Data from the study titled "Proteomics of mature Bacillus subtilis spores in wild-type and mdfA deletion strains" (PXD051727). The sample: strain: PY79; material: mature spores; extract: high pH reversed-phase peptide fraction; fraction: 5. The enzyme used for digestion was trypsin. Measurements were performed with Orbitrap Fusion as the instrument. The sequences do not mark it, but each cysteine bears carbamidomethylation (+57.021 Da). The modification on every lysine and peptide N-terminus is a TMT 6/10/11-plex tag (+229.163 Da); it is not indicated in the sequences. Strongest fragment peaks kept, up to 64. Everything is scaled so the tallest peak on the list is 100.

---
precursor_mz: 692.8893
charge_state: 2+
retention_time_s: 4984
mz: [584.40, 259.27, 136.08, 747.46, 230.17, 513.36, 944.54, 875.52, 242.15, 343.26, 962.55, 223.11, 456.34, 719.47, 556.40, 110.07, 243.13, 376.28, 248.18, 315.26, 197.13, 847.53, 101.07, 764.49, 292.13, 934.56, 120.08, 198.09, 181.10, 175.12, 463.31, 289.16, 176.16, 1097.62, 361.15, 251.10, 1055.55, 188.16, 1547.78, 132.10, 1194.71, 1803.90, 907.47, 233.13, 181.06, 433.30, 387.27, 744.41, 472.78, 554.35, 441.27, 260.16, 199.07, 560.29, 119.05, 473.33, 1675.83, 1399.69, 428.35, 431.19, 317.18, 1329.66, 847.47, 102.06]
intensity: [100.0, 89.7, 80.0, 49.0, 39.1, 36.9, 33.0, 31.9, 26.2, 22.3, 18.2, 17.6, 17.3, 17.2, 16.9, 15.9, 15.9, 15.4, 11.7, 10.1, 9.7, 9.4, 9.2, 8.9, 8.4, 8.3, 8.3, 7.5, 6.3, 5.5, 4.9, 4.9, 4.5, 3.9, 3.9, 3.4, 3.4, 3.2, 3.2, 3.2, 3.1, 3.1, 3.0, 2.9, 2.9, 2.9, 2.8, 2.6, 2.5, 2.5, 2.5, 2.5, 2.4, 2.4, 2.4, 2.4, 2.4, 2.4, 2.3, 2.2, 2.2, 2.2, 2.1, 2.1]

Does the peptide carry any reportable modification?
No, none.

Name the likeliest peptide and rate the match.
LLGAYQSYQL (confidence 99%)

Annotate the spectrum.
101.07 -> Imm-Q, 132.10 -> y1, 136.08 -> Imm-Y, 223.11 -> int(SY-CO), 230.17 -> tag ion, 242.15 -> y2-H2O, 243.13 -> y2-NH3, 251.10 -> int(SY), 260.16 -> y2, 292.13 -> int(YQ), 315.26 -> a1, 343.26 -> b1, 428.35 -> a2, 456.34 -> b2, 513.36 -> b3, 556.40 -> a4, 584.40 -> b4, 719.47 -> a5, 747.46 -> b5, 847.53 -> a6, 875.52 -> b6, 934.56 -> a7, 944.54 -> b7-H2O, 962.55 -> b7